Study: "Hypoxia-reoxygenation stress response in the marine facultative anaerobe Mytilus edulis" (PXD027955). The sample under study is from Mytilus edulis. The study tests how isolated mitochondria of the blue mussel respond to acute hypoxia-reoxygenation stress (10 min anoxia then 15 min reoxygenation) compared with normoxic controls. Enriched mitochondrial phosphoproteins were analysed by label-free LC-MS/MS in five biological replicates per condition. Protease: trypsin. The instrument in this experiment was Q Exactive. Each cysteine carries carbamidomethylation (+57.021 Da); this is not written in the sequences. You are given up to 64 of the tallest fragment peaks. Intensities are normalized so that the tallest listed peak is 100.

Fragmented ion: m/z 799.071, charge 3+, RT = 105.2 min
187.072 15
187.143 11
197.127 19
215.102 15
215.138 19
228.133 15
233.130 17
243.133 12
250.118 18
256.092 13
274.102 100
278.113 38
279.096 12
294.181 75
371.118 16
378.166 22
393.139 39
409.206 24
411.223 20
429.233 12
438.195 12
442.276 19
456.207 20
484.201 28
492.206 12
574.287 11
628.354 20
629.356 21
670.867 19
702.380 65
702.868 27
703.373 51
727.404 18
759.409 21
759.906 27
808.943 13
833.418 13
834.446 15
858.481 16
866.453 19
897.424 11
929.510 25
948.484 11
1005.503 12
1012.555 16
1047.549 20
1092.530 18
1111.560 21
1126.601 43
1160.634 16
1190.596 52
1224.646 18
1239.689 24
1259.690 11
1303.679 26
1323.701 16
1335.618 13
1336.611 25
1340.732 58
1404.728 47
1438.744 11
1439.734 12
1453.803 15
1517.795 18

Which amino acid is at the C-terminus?
Lysine, written K.

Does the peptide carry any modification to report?
Yes, this peptide carries oxidation on M13.

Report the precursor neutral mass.
Neutral mass = 3 × (m/z − 1.00728) = 2394.191 Da.

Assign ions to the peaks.
256.092 b_3-H2O; 274.102 b_3; 294.181 y_2; 378.166 internal-YDV; 393.139 internal-NYD; 409.206 y_3; 429.233 internal-DVIT; 484.201 b_5-NH3; 492.206 internal-NYDV; 670.867 y_12-CH4SO++; 702.380 y_6; 702.868 y_12++; 759.409 y_13++; 759.906 y_13++ 13C; 808.943 y_14++; 858.481 y_7; 866.453 y_15++; 929.510 y_8; 1012.555 y_9-CH4SO; 1126.601 y_10-CH4SO; 1190.596 y_10; 1239.689 y_11-CH4SO; 1303.679 y_11; 1340.732 y_12-CH4SO; 1404.728 y_12; 1453.803 y_13-CH4SO

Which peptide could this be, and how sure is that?
- SGELNYDVITINM[+15.9949]ARPPVDFK, very high, 99%

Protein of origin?
CLIC2 (MEDL_40750, A0A8S3T1F6), residues 43 to 63.

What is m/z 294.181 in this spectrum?
It is y_2 at m/z 294.181: the last 2 residues (FK), charge 1+.